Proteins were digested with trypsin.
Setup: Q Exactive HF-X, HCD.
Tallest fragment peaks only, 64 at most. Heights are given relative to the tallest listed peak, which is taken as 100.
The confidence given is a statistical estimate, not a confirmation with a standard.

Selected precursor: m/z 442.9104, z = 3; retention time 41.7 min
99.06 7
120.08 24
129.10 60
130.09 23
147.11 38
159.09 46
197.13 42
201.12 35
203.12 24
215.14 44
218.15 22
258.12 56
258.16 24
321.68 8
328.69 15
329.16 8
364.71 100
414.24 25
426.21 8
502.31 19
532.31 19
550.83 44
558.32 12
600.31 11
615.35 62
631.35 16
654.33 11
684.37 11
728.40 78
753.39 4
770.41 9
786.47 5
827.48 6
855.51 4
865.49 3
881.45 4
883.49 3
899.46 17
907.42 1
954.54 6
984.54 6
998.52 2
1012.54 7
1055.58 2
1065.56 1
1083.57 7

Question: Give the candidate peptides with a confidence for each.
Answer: ELAWVPEAQRK (prob. 99%)

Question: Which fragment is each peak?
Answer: 129.10 -> y_1-H2O | 130.09 -> y_1-NH3 | 147.11 -> y_1 | 159.09 -> imm. W | 197.13 -> internal-VP | 215.14 -> a_2 | 258.12 -> internal-AW | 364.71 -> y_6^2 | 414.24 -> y_7^2 | 502.31 -> y_4 | 631.35 -> y_5 | 728.40 -> y_6 | 827.48 -> y_7

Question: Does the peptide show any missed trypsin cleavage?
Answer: 1; cleavage was missed after R10.

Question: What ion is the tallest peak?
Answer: m/z 364.71 is due to y_6^2, that is, the last 6 residues (PEAQRK), charge 2+.

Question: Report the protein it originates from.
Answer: Zinc finger protein neuro-d4 (Dpf1, Q9QX66), residues 247 to 257.

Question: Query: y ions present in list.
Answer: y1, y4, y5, y6 and y7.